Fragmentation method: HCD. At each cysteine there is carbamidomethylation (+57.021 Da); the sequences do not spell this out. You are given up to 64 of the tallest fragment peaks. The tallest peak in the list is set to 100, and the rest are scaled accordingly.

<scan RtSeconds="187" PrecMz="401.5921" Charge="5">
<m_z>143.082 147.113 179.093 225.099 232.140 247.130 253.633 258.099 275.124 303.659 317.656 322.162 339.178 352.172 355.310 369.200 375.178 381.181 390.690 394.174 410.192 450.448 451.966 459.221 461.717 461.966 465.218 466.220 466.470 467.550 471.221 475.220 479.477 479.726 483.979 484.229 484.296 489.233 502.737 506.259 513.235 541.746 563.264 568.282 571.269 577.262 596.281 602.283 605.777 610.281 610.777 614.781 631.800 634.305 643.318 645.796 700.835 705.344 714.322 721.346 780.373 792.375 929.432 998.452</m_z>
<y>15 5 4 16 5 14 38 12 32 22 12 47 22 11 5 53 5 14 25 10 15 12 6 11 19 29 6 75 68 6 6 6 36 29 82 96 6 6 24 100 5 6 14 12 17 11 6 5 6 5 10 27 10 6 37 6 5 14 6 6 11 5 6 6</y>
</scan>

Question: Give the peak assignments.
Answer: 232.140 y2, 369.200 y3, 506.259 y4, 253.633 y4++, 643.318 y5, 322.162 y5++, 780.373 y6, 390.690 y6++, 459.221 y7++, 502.737 y8++, 571.269 y9++, 381.181 y9+++, 614.781 y10++, 410.192 y10+++, 602.283 y15+++, 143.082 b2, 352.172 y3-NH3, 489.233 y4-NH3, 605.777 y10-H2O++, 568.282 int(HHHR)

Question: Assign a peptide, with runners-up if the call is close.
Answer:
- AAGPREGHSHSHHHHHRG, 0.99